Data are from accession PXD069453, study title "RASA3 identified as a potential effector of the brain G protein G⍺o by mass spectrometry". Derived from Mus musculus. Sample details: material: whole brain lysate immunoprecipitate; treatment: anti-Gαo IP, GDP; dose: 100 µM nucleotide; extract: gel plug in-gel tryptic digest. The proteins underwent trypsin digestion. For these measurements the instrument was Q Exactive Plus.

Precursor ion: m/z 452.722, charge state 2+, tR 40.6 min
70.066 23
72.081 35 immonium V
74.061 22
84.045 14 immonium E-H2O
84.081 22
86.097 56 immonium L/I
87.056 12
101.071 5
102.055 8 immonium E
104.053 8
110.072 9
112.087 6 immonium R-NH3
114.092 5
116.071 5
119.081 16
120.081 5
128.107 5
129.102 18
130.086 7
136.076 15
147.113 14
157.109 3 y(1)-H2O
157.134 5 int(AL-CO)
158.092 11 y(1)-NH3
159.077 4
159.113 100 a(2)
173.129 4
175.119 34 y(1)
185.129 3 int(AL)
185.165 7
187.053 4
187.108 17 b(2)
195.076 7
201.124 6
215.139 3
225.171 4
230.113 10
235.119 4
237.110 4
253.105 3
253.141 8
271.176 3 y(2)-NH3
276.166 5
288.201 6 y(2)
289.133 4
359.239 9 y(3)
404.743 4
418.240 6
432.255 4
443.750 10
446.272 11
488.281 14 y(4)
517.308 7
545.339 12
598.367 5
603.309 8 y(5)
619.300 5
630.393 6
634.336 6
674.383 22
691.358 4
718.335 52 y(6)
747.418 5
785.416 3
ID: SVDDEALR [0.99]
Mods: none | Molecular formula: C36H61N11O16 | Explained intensity: 51% | Cleavages seen: 6 of 7 | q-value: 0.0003 | Source protein: Myotubularin-related protein 9 (Mtmr9, Q9Z2D0) | Residues: 167-174 | Residues whose order the peaks leave open: S1-V2